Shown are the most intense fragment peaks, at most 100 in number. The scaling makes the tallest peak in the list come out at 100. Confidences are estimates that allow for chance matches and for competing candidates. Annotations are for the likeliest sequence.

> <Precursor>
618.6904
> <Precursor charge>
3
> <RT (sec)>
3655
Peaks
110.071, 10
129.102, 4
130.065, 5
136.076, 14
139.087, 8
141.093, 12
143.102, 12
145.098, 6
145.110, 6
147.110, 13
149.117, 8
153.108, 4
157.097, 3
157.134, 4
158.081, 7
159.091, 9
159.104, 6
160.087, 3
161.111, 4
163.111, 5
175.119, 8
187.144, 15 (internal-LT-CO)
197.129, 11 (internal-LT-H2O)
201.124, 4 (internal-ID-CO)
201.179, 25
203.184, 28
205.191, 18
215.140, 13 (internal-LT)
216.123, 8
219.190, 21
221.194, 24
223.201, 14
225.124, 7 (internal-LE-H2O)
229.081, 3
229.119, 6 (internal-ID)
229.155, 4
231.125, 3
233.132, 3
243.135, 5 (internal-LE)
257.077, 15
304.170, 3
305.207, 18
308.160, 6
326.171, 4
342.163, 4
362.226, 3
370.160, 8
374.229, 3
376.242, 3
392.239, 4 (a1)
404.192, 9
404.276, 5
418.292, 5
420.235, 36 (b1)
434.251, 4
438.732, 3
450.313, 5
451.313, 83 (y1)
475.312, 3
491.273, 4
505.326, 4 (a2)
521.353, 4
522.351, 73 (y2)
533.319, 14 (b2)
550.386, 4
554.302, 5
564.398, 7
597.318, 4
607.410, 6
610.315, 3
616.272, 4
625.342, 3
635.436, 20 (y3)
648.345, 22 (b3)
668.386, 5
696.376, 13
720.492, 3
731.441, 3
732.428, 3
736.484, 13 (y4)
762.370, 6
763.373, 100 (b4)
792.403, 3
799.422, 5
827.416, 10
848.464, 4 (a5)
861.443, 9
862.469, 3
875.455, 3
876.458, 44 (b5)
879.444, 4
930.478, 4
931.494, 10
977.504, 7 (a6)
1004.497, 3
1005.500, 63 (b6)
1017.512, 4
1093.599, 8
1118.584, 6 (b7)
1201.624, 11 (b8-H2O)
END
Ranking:
1) [iTRAQ8plex]-DIDDLELTLAK[iTRAQ8plex]	99%
PTMs: an iTRAQ 8-plex tag on the N-terminus and an iTRAQ 8-plex tag on K11
Calculated monoisotopic mass: 1853.0607 Da
Error: -6.1 ppm
Explained intensity: 51%
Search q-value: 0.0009
Precursor neutral mass: 1853.049 Da

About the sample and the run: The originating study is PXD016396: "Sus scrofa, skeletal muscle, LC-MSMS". Sample source (organism): Sus scrofa domesticus. Sample details: run type: fraction series; strain: Duroc x Landrace x Large White crossbred; material: longissimus dorsi skeletal muscle; multiplexed diets: control (1.31% lysine), lysine deficiency (0.83% lysine), lysine rescue, pooled reference; fraction: 10. Protease for the digest: trypsin. The mass spectrometer used was Orbitrap Fusion, with HCD as the fragmentation method.